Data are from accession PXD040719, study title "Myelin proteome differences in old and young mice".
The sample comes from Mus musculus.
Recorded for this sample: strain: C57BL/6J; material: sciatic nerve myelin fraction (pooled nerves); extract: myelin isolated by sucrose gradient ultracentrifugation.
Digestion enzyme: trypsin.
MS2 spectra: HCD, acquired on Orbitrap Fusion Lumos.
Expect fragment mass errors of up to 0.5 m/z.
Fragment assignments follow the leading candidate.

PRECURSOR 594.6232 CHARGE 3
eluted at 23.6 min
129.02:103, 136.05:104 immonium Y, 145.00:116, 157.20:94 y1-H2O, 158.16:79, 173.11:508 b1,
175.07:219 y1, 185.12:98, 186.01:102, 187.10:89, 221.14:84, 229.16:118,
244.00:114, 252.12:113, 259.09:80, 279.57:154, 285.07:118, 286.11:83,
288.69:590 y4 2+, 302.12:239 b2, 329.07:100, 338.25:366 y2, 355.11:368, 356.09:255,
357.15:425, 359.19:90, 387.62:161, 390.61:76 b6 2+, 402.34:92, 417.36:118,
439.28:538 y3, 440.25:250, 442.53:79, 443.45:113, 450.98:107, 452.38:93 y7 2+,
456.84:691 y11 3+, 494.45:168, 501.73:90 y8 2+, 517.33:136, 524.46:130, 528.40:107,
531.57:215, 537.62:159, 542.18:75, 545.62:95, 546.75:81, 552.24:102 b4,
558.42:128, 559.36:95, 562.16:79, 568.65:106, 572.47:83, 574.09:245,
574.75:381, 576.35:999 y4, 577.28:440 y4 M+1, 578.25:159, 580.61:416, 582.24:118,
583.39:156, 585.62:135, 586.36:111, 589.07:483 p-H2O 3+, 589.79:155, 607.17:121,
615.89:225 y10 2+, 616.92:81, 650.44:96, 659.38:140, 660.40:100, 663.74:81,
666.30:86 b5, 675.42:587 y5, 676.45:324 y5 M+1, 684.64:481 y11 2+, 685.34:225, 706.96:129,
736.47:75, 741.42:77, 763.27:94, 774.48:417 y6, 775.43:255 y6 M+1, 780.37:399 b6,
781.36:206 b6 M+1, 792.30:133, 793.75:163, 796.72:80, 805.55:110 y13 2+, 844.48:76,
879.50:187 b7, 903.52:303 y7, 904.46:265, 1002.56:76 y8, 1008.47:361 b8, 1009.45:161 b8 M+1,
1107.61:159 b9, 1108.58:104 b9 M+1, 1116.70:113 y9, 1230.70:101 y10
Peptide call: [+43.0058]-EEIHNNVEVVHTYR 90%
Molecular formula: C76H116N24O26
Calculated monoisotopic mass: 1780.8493 Da
Share of listed intensity explained: 53%
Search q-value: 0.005
Protein: Protein NDRG1 (Ndrg1, Q62433)
Neutral mass: 1780.848 Da